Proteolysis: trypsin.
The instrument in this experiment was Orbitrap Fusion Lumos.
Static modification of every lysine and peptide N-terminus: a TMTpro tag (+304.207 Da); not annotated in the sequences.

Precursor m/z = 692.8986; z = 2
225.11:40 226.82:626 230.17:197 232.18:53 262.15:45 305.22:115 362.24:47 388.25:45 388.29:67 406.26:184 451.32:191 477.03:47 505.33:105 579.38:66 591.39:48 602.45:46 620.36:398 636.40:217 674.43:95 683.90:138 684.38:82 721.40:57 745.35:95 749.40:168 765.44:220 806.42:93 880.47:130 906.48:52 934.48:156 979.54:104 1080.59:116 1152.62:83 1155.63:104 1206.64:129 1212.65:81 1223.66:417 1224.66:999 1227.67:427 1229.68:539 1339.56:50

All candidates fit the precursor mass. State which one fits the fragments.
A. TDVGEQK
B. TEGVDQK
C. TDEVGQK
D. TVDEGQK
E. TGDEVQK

The answer is TVDEGQK, option D. Count the b and y ions that match: 8 for A, 6 for B, 8 for C, 12 for D and 6 for E.

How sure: confident
Peak assignments: 620.36 [b_3], 765.44 [y_4], 636.40 [y_3], 451.32 [y_1], 406.26 [b_1], 749.40 [b_4], 934.48 [b_6], 683.90 [precursor-18^2], 880.47 [y_5], 305.22 [intact tag], 505.33 [b_2], 979.54 [y_6], 806.42 [b_5], 684.38 [precursor-17^2], 579.38 [y_2], 721.40 [a_4], 906.48 [a_6]